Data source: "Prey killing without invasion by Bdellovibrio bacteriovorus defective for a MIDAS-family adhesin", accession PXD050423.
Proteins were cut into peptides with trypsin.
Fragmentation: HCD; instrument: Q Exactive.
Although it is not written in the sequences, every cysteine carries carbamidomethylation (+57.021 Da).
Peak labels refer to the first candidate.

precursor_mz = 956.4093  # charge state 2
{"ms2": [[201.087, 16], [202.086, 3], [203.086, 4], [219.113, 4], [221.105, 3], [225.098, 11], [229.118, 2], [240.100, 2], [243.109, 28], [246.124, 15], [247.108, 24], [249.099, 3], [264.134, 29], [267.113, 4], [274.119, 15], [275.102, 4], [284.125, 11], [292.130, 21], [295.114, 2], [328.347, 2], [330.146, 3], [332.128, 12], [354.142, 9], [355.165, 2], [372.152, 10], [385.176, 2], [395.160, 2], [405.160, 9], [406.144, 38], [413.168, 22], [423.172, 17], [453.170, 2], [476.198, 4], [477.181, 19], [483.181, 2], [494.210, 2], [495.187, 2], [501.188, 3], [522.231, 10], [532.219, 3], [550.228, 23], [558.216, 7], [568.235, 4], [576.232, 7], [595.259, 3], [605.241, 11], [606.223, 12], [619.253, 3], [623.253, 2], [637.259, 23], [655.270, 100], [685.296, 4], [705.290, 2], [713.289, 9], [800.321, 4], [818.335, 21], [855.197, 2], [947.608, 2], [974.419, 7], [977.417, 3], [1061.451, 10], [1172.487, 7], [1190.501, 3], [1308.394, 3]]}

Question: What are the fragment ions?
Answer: 201.087 [int(AE)], 203.086 [int(MA)], 225.098 [y2-H2O], 229.118 [int(EV)], 243.109 [y2], 264.134 [a2], 274.119 [b2-H2O], 275.102 [b2-NH3], 284.125 [int(PGE)], 292.130 [b2], 295.114 [int(YM)], 332.128 [int(MAE)], 354.142 [y3-H2O], 372.152 [y3], 405.160 [b3-H2O], 406.144 [b3-NH3], 413.168 [int(PGEE)], 423.172 [b3], 476.198 [b4-H2O], 477.181 [b4-NH3], 483.181 [y4-H2O], 494.210 [b4], 522.231 [y10-H2O++], 550.228 [int(PGEEH)], 558.216 [y5], 595.259 [a5], 605.241 [b5-H2O], 606.223 [b5-NH3], 623.253 [b5], 637.259 [y6-H2O], 655.270 [y6], 705.290 [b6-NH3], 800.321 [y7-H2O], 818.335 [y7], 974.419 [y9], 977.417 [b9-H2O], 1061.451 [y10], 1172.487 [y11-H2O], 1190.501 [y11]

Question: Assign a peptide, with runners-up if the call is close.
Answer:
#1 QYMAEVESGVYPGEEHS, 0.99